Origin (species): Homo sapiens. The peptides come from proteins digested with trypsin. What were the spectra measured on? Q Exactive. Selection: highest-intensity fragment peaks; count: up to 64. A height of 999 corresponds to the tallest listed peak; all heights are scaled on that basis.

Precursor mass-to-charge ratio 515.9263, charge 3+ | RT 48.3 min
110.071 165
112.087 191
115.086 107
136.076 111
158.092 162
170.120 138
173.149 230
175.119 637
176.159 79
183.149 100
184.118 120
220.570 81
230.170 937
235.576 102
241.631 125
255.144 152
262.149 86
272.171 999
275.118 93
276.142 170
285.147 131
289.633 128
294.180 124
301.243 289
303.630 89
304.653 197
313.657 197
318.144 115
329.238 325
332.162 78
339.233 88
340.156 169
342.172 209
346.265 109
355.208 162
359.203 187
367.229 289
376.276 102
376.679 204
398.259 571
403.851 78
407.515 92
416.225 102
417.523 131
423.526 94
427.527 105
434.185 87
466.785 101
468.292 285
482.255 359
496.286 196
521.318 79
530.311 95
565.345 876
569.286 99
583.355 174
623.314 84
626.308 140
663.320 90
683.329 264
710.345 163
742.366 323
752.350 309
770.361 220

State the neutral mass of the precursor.
Computed: 1544.757 Da. Method: (m/z − 1.00728) × 3.

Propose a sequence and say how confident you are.
(tmt)-HDSGGSLPLT(ph)PR
Probability correct: 99%

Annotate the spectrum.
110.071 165 imm. H
112.087 191 imm. R-NH3
115.086 107 ?
136.076 111 ?
158.092 162 y1-NH3
170.120 138 ?
173.149 230 ?
175.119 637 y1
176.159 79 ?
183.149 100 ?
184.118 120 b1²⁺
220.570 81 ?
230.170 937 intact tag
235.576 102 ?
241.631 125 b2²⁺
255.144 152 y2-NH3
262.149 86 ?
272.171 999 y2
275.118 93 ?
276.142 170 b3-H2O²⁺
285.147 131 b3²⁺
289.633 128 ?
294.180 124 ?
301.243 289 ?
303.630 89 ?
304.653 197 b4-H2O²⁺
313.657 197 b4²⁺
318.144 115 ?
329.238 325 ?
332.162 78 y5²⁺
339.233 88 a1
340.156 169 ?
342.172 209 b5²⁺
346.265 109 ?
355.208 162 y3-H3PO4
359.203 187 ?
367.229 289 b1
376.276 102 ?
376.679 204 b6-H2O²⁺
398.259 571 ?
403.851 78 ?
407.515 92 ?
416.225 102 ?
417.523 131 ?
423.526 94 ?
427.527 105 ?
434.185 87 ?
466.785 101 ?
468.292 285 y4-H3PO4
482.255 359 b2
496.286 196 ?
521.318 79 ?
530.311 95 ?
565.345 876 y5-H3PO4
569.286 99 b3
583.355 174 ?
623.314 84 ?
626.308 140 b4
663.320 90 y5
683.329 264 b5
710.345 163 ?
742.366 323 a6
752.350 309 b6-H2O
770.361 220 b6

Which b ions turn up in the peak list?
b1, b2, b3, b4, b5 and b6.

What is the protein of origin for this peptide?
Protein HEXIM2 (HEXIM2, Q96MH2), residues 37 to 48.

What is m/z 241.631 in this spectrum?
You are looking at b2²⁺ at m/z 241.631, which corresponds to the first 2 residues (HD), charge 2+.

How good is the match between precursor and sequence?
Taking 515.9256 as the calculated m/z, the error equals +1.3 ppm.